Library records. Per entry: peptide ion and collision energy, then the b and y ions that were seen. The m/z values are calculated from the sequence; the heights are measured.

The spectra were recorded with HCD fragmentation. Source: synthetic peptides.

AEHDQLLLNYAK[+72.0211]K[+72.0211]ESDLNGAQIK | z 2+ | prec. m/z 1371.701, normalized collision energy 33
694.315[100.0] b6+,
581.231[74.6] b5+,
807.400[64.6] b7+,
453.173[46.0] b4+,
743.441[33.7] y7+,
338.146[32.5] b3+,
920.484[31.4] b8+,
945.500[29.8] y9+,
516.314[27.7] y5+,
630.357[26.6] y6+,
1274.659[25.8] y11+,
1074.543[21.1] y10+,
1034.526[21.0] b9+,
1197.590[19.5] b10+,
1545.812[15.3] y13+,
1474.775[15.2] y12+,
1268.627[14.9] b11+,
1468.743[13.4] b12+,
388.255[12.8] y3+,
1822.918[8.7] y15+,
1936.002[8.6] y16+,
260.197[7.8] y2+,
1708.875[7.5] y14+,
858.468[6.7] y8+,
459.293[6.4] y4+,
147.113[5.4] y1+

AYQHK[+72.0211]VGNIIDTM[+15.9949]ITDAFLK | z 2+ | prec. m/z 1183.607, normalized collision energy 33
700.341[100.0] b5+,
500.225[58.7] b4+,
799.410[57.3] b6+,
1083.558[45.0] b9+,
147.113[35.5] y1+,
478.302[30.7] y4+,
260.197[28.5] y2+,
1567.804[26.6] y14+,
694.377[25.8] y6+,
407.265[24.7] y3+,
970.474[19.5] b8+,
856.431[19.4] b7+,
593.329[18.9] y5+,
363.166[16.6] b3+

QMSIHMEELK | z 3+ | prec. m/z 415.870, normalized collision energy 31
393.694[100.0] y6++,
147.113[85.0] y1+,
260.197[78.9] y2+,
493.752[67.4] y8++,
649.323[53.3] y5+,
786.381[35.5] y6+,
518.282[24.9] y4+,
559.273[15.8] y9++,
450.236[11.6] y7++,
260.106[6.9] b2+,
389.239[6.8] y3+,
347.138[5.6] b3+,
550.249[4.9] b9++,
728.322[4.1] b6+,
899.466[0.6] y7+